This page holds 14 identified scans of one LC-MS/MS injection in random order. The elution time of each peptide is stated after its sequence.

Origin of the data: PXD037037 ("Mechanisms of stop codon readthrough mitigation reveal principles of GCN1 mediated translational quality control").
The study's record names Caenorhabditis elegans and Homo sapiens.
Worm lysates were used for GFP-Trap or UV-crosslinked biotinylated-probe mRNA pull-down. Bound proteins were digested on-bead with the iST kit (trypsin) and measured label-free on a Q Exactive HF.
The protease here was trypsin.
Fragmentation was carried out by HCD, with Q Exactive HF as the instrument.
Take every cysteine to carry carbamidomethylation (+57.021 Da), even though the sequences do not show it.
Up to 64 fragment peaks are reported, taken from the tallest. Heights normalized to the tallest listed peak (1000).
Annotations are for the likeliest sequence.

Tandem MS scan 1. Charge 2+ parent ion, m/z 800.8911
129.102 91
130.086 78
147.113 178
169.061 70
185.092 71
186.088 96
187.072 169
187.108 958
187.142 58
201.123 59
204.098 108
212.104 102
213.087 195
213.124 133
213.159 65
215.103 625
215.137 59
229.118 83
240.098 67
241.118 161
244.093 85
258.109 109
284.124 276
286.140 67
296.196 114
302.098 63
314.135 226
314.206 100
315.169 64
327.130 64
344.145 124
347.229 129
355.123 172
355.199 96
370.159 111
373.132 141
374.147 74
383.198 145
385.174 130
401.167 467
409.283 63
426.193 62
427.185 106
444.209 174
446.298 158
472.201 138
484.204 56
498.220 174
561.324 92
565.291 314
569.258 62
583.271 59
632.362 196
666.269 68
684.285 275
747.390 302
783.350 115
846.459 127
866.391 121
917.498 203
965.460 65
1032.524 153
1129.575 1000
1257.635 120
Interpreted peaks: 1129.575 is y11 | 187.108 is a2 | 215.103 is b2 | 401.167 is b4 | 565.291 is y11++ | 747.390 is y7 | 284.124 is internal APD | 684.285 is b7 | 917.498 is y9 | 632.362 is y6 | 213.087 is internal PD | 147.113 is y1 | 444.209 is a5 | 498.220 is internal PDAVD | 187.072 is internal EG | 446.298 is y4 | 1032.524 is y10 | 472.201 is b5 | 347.229 is y3 | 846.459 is y8 | 344.145 is b3 | 1257.635 is y13 | 258.109 is internal EGA | 561.324 is y5 | 129.102 is y1-H2O | 229.118 is internal VE | 130.086 is y1-NH3 | 185.092 is internal PD-CO | 169.061 is internal EG-H2O | 666.269 is b7-H2O | 240.098 is internal EGA-H2O | 286.140 is internal VEG | 302.098 is internal DAD | 569.258 is b6 | 201.123 is internal VT
Putative IDs:
#1 DVEGAPDAVDADVTVK (very high)
Eluted at 87.7 min

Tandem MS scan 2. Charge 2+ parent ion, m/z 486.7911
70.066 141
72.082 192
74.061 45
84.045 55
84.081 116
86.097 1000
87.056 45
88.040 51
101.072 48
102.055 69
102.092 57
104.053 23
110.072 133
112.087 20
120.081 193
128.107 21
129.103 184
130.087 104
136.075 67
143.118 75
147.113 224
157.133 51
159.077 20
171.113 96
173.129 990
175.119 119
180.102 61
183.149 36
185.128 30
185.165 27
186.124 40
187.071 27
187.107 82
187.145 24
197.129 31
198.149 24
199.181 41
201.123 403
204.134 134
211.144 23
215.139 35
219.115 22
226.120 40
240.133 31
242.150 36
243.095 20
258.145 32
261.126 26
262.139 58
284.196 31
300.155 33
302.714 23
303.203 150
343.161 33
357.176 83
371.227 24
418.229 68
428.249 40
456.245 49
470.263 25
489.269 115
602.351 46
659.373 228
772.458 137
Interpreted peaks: 86.097 is immonium L/I | 173.129 is a2 | 201.123 is b2 | 659.373 is y7 | 147.113 is y1 | 72.082 is immonium V | 129.103 is y1-H2O | 303.203 is y3 | 772.458 is y8 | 204.134 is y2 | 84.081 is immonium K-NH3 | 489.269 is y5 | 130.087 is y1-NH3 | 171.113 is internal LG | 357.176 is internal GIAD | 187.107 is y2-NH3 | 143.118 is internal LG-CO | 418.229 is y4 | 88.040 is immonium D | 157.133 is internal IA-CO | 602.351 is y6 | 186.124 is y2-H2O | 242.150 is internal GIA | 343.161 is internal ADVG | 300.155 is internal IAD | 284.196 is internal LLG | 185.128 is internal IA | 187.071 is internal AD | 371.227 is b4 | 159.077 is internal AD-CO
Putative IDs:
#1 SLLGIADVGK (very high)
Eluted at 107.3 min

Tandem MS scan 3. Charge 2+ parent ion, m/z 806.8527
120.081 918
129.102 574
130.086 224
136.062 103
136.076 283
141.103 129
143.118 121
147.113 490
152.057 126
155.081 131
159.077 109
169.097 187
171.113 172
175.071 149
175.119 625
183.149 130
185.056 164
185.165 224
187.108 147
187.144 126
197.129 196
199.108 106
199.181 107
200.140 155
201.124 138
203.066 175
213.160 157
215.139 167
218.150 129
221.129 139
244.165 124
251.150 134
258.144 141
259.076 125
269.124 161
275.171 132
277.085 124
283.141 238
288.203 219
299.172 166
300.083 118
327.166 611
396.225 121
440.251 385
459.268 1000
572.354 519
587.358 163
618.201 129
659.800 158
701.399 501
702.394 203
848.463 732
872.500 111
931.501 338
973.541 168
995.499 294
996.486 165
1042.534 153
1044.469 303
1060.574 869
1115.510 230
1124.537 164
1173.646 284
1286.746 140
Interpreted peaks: 459.268 is y4 | 120.081 is immonium F | 848.463 is y7 | 175.119 is y1 | 572.354 is y5 | 701.399 is y6 | 931.501 is y8-CH4SO | 995.499 is y8 | 288.203 is y2 | 203.066 is b2 | 1124.537 is y9 | 185.056 is b2-H2O | 175.071 is a2 | 618.201 is b6 | 300.083 is b3-H2O
Putative IDs:
#1 DSDGNEM[Oxidation]FEIGNLR (very high)
Eluted at 103.7 min

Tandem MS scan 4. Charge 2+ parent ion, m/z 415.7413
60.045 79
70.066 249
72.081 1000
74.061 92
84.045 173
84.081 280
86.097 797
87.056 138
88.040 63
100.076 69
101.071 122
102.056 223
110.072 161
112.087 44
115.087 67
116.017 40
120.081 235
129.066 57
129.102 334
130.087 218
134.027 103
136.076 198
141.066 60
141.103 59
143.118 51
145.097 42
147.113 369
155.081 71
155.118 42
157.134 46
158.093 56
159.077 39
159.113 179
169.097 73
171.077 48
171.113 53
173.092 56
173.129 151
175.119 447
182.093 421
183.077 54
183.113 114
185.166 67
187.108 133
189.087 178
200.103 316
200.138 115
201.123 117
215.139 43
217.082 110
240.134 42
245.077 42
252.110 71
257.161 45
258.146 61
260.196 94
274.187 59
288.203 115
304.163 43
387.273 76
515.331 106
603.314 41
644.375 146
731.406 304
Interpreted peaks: 72.081 is immonium V | 86.097 is immonium L/I | 175.119 is y1 | 731.406 is y6 | 102.056 is immonium E | 159.113 is a2 | 84.045 is immonium E-H2O | 644.375 is y5 | 187.108 is b2 | 101.071 is immonium Q | 515.331 is y4 | 60.045 is immonium S | 387.273 is y3 | 169.097 is b2-H2O | 274.187 is y2 | 158.093 is y1-NH3 | 257.161 is y2-NH3 | 112.087 is immonium R-NH3
Putative IDs:
#1 VSEQLVR (very high)
Eluted at 34.9 min

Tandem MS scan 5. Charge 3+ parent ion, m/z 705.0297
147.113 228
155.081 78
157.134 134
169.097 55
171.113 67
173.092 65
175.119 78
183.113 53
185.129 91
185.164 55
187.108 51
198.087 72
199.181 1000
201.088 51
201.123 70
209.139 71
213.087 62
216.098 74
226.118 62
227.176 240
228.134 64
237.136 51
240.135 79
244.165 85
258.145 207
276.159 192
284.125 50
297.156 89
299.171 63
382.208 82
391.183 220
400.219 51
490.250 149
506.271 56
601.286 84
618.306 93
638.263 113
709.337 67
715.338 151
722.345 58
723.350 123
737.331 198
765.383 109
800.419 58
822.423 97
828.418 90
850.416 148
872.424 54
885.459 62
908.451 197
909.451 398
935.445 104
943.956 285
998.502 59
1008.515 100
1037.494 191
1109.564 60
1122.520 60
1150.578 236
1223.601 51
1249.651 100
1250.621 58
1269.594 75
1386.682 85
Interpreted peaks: 199.181 is a2 | 943.956 is y18++ | 227.176 is b2 | 1150.578 is y10 | 147.113 is y1 | 391.183 is y3 | 258.145 is y2-H2O | 276.159 is y2 | 1037.494 is y9 | 490.250 is y4 | 765.383 is y6 | 935.445 is y18-NH3++ | 1249.651 is y11 | 618.306 is y5 | 1386.682 is y12 | 601.286 is y5-NH3 | 209.139 is internal HV-CO | 201.123 is internal LS | 171.113 is internal LG | 228.134 is internal QV | 183.113 is internal LS-H2O | 237.136 is internal HV
Putative IDs:
#1 LLGSGNGQHVLSNAFQVDEK (very high)
Apparently also in the isolation window: ALNTVSVSEFSPR/2 at m/z 703.87, with 175.119 is y1 | 185.129 is b2 | 299.171 is b3 | 400.219 is b4 | 506.271 is y4 | 722.345 is y6 | 908.451 is y8
Eluted at 102.5 min

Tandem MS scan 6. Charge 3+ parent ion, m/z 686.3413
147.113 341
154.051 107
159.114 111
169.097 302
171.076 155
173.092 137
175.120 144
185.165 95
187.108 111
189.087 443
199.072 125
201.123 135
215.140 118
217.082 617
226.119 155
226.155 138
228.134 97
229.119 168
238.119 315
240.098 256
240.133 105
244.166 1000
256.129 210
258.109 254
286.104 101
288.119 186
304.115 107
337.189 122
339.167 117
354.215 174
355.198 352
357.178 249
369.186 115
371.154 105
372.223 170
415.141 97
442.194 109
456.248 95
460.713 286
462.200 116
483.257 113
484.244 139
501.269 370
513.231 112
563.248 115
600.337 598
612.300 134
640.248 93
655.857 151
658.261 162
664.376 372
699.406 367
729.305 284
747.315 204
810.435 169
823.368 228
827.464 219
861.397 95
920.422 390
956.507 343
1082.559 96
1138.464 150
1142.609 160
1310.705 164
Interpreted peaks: 244.166 is y2 | 217.082 is b2 | 600.337 is y5 | 189.087 is a2 | 501.269 is y4 | 699.406 is y6 | 355.198 is y3-NH3 | 956.507 is y8 | 147.113 is y1 | 238.119 is internal PAS-H2O | 169.097 is internal AP | 729.305 is b8-H2O | 240.098 is internal EQ-H2O | 258.109 is internal EQ | 357.178 is internal VEQ | 827.464 is y7 | 256.129 is internal PAS | 747.315 is b8 | 288.119 is internal SEA | 354.215 is y3-H2O | 372.223 is y3 | 810.435 is y7-NH3 | 229.119 is internal VE | 1310.705 is y12 | 1142.609 is y10 | 226.119 is internal QP | 655.857 is y12++ | 484.244 is y4-NH3 | 226.155 is y2-H2O | 173.092 is internal AT | 201.123 is internal VE-CO | 612.300 is internal PASVEQ | 199.072 is b2-H2O | 339.167 is internal VEQ-H2O | 483.257 is y4-H2O | 187.108 is internal SV | 159.114 is internal SV-CO | 304.115 is b3 | 240.133 is internal AAP | 286.104 is b3-H2O | 228.134 is internal QV | 456.248 is internal VEQV
Putative IDs:
#1 SESEATAAPASVEQVVEQPK (very high)
Eluted at 95.0 min

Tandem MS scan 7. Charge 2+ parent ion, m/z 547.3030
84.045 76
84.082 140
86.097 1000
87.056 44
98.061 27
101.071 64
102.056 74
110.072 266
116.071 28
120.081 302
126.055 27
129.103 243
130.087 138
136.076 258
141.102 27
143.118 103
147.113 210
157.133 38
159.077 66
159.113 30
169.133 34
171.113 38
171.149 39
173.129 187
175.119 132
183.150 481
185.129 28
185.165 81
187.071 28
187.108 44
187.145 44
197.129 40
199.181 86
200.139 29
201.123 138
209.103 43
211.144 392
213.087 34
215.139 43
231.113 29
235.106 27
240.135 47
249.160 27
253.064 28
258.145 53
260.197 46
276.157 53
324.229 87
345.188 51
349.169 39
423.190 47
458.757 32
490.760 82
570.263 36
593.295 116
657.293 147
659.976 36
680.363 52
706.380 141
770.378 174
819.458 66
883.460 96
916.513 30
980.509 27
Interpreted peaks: 86.097 is immonium L/I | 183.150 is a2 | 211.144 is b2 | 120.081 is immonium F | 129.103 is y1-H2O | 147.113 is y1 | 173.129 is internal IS-CO | 770.378 is y6 | 657.293 is y5 | 706.380 is y6-CH4SO | 84.082 is immonium K-NH3 | 201.123 is internal IS | 130.087 is y1-NH3 | 593.295 is y5-CH4SO | 883.460 is y7 | 324.229 is b3 | 490.760 is y8++ | 84.045 is immonium E-H2O | 102.056 is immonium E | 819.458 is y7-CH4SO | 258.145 is y2-H2O | 276.157 is y2 | 423.190 is y3 | 570.263 is y4 | 458.757 is y8-CH4SO++ | 916.513 is y8-CH4SO | 235.106 is internal SF | 980.509 is y8
Putative IDs:
#1 LPLISFM[Oxidation]EK (very high)
Eluted at 119.1 min

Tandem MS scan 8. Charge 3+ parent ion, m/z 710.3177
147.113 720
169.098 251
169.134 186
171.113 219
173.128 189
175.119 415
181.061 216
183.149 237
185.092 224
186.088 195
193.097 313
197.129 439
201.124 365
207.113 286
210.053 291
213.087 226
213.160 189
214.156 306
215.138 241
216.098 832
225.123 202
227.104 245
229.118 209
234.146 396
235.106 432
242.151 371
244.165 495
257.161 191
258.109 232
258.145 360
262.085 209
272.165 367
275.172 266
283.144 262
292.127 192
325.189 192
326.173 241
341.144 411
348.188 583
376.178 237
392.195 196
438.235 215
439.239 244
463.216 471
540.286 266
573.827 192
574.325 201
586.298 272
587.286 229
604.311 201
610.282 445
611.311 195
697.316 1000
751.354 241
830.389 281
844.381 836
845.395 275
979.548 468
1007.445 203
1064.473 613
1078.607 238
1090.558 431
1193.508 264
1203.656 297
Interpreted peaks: 697.316 is y6 | 844.381 is y7 | 147.113 is y1 | 1064.473 is y9 | 348.188 is y3 | 463.216 is y4 | 610.282 is y5 | 234.146 is y2 | 242.151 is b2 | 214.156 is a2 | 586.298 is b6-H2O | 1193.508 is y10 | 751.354 is b7 | 326.173 is b3-NH3 | 258.109 is internal AEG | 587.286 is b6-NH3 | 262.085 is internal GGM[Oxidation] | 1007.445 is y8 | 225.123 is b2-NH3 | 604.311 is b6 | 325.189 is b3-H2O
Putative IDs:
#1 QLTFGGM[Oxidation]NAEGYFSFDNSK (very high)
Eluted at 136.4 min

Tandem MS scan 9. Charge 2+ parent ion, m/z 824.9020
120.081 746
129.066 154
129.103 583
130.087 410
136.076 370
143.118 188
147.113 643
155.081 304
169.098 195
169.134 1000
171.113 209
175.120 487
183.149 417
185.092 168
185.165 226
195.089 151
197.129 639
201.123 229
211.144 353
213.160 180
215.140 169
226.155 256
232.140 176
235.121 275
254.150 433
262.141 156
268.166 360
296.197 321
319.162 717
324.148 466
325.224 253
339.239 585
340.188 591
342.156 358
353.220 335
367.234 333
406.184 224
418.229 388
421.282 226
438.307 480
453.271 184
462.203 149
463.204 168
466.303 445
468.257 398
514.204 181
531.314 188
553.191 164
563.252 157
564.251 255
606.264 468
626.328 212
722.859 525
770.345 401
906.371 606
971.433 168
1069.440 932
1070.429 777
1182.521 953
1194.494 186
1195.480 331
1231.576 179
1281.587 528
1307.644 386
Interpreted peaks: 120.081 is immonium F | 319.162 is y3 | 147.113 is y1 | 129.103 is y1-H2O | 722.859 is y13++ | 324.148 is b3-H2O | 130.087 is y1-NH3 | 418.229 is y4 | 1307.644 is y12 | 342.156 is b3 | 531.314 is y5 | 514.204 is b5 | 1231.576 is b11 | 971.433 is b9 | 262.141 is y2
Putative IDs:
#1 GFHGDLNETFLVGDK (very high)
Eluted at 104.7 min

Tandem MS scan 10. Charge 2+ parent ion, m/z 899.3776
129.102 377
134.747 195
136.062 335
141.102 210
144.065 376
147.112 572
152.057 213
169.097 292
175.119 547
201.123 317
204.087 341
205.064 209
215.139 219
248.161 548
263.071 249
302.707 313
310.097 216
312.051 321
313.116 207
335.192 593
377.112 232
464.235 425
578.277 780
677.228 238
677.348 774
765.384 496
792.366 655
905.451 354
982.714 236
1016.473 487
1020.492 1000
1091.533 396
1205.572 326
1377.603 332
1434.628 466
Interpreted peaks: 1020.492 is y9 | 578.277 is y5 | 677.348 is y6 | 792.366 is y7 | 335.192 is y3 | 147.112 is y1 | 248.161 is y2 | 1434.628 is y14 | 464.235 is y4 | 1091.533 is y10 | 129.102 is y1-H2O | 905.451 is y8 | 1377.603 is y13 | 1205.572 is y11 | 263.071 is internal DM[Oxidation] | 377.112 is internal DM[Oxidation]GG | 205.064 is internal M[Oxidation]G
Putative IDs:
#1 TDM[Oxidation]GGDNADLDVNESTK (very high)
Eluted at 46.4 min

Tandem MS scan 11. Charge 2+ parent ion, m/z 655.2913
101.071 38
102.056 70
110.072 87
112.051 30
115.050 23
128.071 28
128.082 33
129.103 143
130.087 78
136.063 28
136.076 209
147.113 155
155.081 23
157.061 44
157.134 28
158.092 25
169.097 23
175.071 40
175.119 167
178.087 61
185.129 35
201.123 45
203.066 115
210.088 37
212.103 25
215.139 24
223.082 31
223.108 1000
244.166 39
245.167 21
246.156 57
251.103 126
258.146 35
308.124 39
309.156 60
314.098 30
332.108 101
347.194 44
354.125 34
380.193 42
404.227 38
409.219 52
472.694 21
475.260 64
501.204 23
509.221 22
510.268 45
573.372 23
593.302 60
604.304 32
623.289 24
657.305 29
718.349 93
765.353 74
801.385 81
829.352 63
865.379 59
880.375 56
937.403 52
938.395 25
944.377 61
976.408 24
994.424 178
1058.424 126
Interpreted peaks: 175.119 is y1 | 203.066 is b2 | 332.108 is b3 | 718.349 is y6 | 801.385 is y7-CH4SO | 102.056 is immonium E | 475.260 is y4 | 865.379 is y7 | 175.071 is a2 | 404.227 is y3 | 101.071 is immonium Q | 604.304 is y5 | 314.098 is b3-H2O | 158.092 is y1-NH3 | 623.289 is precursor-CH4SO++
Putative IDs:
#1 SDELM[Oxidation]NEATQR (very high)
Eluted at 32.0 min

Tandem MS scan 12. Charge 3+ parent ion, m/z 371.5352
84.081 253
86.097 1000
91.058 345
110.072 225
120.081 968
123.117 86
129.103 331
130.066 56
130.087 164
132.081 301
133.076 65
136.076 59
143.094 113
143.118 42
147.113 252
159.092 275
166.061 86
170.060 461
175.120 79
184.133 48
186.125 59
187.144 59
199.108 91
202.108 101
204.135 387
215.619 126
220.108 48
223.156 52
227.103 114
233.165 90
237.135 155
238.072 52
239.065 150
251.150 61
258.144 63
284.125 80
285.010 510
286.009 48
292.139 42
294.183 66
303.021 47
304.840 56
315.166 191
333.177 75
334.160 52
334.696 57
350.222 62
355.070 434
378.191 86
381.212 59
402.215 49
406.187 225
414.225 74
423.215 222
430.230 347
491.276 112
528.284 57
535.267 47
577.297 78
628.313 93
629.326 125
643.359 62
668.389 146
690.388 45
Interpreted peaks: 86.097 is immonium L/I | 120.081 is immonium F | 204.135 is y2 | 430.230 is y4 | 129.103 is y1-H2O | 159.092 is immonium W | 84.081 is immonium K-NH3 | 147.113 is y1 | 110.072 is immonium H | 423.215 is b3 | 315.166 is y3-H2O | 130.087 is y1-NH3 | 237.135 is internal VH | 215.619 is y4++ | 227.103 is internal PE | 199.108 is internal PE-CO | 284.125 is internal PEG | 577.297 is y5 | 333.177 is y3 | 414.225 is y7++ | 251.150 is internal HI | 186.125 is y2-H2O | 223.156 is internal HI-CO | 690.388 is y6
Putative IDs:
#1 WVHIFPEGK (very high)
Eluted at 89.5 min

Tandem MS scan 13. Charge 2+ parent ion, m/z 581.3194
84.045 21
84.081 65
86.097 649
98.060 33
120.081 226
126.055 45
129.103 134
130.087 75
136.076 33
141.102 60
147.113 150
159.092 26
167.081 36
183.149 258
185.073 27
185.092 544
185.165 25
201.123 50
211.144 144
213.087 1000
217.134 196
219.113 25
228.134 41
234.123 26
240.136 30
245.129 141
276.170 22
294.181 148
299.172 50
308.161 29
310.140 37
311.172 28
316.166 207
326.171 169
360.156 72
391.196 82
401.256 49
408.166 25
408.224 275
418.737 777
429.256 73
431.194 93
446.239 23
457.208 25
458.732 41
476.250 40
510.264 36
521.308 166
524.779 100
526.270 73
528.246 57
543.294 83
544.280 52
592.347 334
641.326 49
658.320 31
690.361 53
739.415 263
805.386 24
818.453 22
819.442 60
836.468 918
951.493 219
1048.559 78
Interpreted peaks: 213.087 is internal PD | 836.468 is y7 | 418.737 is y7++ | 86.097 is immonium L/I | 185.092 is internal PD-CO | 592.347 is y5 | 408.224 is y3 | 739.415 is y6 | 183.149 is a2 | 120.081 is immonium F | 951.493 is y8 | 316.166 is internal PFA | 217.134 is internal PF-CO | 326.171 is b3 | 521.308 is y4 | 147.113 is y1 | 294.181 is y2 | 211.144 is b2 | 245.129 is internal PF | 129.103 is y1-H2O | 524.779 is y9++ | 431.194 is internal DPFA | 543.294 is internal PFALN | 391.196 is y3-NH3 | 130.087 is y1-NH3 | 360.156 is internal DPF | 84.081 is immonium K-NH3 | 819.442 is y7-NH3 | 528.246 is internal PDPFA | 690.361 is internal PFALNF | 299.172 is internal ALN | 641.326 is b6 | 228.134 is internal LN | 476.250 is y8++ | 310.140 is internal PDP | 308.161 is b3-H2O | 457.208 is internal PDPF | 219.113 is internal FA | 446.239 is internal FALN | 276.170 is y2-H2O
Putative IDs:
#1 LPDPFALNFK (very high)
Eluted at 141.7 min

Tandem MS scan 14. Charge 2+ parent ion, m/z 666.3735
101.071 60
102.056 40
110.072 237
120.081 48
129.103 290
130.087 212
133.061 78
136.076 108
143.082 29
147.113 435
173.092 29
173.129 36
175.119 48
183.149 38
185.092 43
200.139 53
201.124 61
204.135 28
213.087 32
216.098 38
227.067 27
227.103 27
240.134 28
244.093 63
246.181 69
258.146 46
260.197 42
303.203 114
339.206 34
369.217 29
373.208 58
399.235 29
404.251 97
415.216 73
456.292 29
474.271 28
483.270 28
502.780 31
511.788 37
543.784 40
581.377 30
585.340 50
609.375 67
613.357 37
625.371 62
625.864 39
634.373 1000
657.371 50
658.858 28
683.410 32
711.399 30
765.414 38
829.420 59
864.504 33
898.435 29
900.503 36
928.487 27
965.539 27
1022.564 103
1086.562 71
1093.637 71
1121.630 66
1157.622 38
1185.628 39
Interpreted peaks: 634.373 is precursor-CH4SO++ | 147.113 is y1 | 129.103 is y1-H2O | 130.087 is y1-NH3 | 303.203 is y3 | 1022.564 is b10-CH4SO | 404.251 is y4 | 415.216 is b7++ | 1086.562 is b10 | 246.181 is y2 | 1121.630 is b11-CH4SO | 201.124 is b2 | 829.420 is b7 | 585.340 is b5 | 657.371 is precursor-H2O++ | 258.146 is internal VTG | 102.056 is immonium E | 543.784 is b10++ | 1185.628 is b11 | 173.129 is a2 | 900.503 is a8 | 683.410 is y7-CH4SO | 456.292 is b4 | 240.134 is internal VTG-H2O | 965.539 is b9-CH4SO | 928.487 is b8
Putative IDs:
#1 LSVREPM[Oxidation]VTGVK (very high)
Eluted at 63.9 min